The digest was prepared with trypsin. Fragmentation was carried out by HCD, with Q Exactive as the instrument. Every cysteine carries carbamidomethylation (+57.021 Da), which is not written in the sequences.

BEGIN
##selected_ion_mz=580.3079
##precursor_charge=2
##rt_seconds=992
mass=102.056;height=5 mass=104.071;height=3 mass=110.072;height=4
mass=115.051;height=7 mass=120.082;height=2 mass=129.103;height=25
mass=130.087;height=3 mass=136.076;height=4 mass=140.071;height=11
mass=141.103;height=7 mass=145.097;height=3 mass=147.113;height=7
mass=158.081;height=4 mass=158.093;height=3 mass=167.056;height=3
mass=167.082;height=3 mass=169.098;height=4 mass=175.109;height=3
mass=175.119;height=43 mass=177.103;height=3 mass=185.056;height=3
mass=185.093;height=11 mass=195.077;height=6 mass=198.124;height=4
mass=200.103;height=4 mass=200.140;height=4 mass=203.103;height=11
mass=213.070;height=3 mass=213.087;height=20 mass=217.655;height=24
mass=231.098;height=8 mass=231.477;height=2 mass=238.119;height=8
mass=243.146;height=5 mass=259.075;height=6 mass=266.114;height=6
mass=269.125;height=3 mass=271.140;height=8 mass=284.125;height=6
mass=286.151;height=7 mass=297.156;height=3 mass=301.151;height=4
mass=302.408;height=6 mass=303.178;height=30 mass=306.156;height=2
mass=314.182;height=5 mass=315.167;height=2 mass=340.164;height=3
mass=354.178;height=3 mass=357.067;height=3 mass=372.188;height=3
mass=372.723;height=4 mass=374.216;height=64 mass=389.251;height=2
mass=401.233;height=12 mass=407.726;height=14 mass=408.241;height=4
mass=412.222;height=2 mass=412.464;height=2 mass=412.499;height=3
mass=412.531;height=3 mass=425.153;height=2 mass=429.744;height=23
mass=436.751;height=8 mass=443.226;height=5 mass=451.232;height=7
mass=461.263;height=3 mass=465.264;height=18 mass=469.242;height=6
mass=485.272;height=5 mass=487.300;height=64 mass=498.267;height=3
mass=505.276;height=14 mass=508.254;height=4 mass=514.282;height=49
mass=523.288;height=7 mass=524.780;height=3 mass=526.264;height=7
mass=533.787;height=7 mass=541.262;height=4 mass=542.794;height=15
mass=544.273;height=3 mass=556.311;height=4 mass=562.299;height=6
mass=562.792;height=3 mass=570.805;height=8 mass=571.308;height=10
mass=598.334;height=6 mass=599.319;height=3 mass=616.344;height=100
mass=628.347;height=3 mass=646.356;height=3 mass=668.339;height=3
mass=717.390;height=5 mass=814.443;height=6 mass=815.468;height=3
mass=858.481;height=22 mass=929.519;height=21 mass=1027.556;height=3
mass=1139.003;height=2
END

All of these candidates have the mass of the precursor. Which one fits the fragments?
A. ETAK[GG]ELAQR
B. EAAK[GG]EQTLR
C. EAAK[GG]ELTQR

Answer: A
The matched b and y ions number 11 for A, 3 for B and 3 for C.

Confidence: 0.99
Assignments: y1 +R 175.119 | y2 +Q 303.178 | y3 +A 374.216 | y4 +L 487.300 | y5 +E 616.344 | y6 +K[GG] 858.481 | y6++ 429.744 | y7 +A 929.519 | y7++ 465.264 | b2 +ET 231.098 | b4 +AK[GG] 544.273 | y1-NH3 158.093 | y2-NH3 286.151 | y5-H2O 598.334 | y5-NH3 599.319 | b2-H2O 213.087 | b3-H2O 284.125 | b4-H2O 526.264 | a1 102.056 | a2 203.103 | precursor-H2O++ 571.308 | internal-AQ 200.103 | internal-AK[GG] 314.182 | internal-K[GG]E-H2O 354.178 | internal-K[GG]E 372.188 | internal-AK[GG]E 443.226 | internal-K[GG]EL 485.272 | internal-AK[GG]EL 556.311